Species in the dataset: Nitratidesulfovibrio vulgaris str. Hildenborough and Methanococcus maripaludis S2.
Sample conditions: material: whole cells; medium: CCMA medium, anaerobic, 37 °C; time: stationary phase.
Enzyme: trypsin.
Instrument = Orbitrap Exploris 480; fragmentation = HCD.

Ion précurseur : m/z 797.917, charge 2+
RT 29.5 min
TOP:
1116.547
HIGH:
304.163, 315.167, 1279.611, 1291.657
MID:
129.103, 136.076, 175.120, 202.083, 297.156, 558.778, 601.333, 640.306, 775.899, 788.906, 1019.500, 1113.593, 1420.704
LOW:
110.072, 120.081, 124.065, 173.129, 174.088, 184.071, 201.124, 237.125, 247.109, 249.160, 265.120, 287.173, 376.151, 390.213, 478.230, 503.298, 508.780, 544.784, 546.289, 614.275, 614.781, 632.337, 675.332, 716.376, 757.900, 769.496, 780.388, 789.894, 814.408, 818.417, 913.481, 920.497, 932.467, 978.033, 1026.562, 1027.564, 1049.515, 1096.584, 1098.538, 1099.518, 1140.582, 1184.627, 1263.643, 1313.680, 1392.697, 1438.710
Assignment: YTEASLVRELEER - 0.99
Mods: none | Chemical formula: C68H111N19O25 | Monoisotopic mass: 1593.7999 Da | Intensity explained: 39% | Bond coverage: 7 of 12 | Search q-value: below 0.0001 | Protein: DNA topoisomerase 1 (topA, Q725N5)
Peak identities: 136.076 imm(Y), 175.120 y1, 237.125 a2, 247.109 b2-H2O, 265.120 b2, 304.163 y2, 376.151 b3-H2O, 546.289 y4, 601.333 y10++, 675.332 y5, 716.376 y12++, 788.906 p-H2O++, 814.408 y6-NH3, 913.481 y7-NH3, 920.497 b8, 1026.562 y8-NH3, 1027.564 y8-NH3 isotope, 1049.515 b9, 1113.593 y9-NH3, 1184.627 y10-NH3, 1291.657 b11, 1313.680 y11-NH3, 1392.697 a12, 1420.704 b12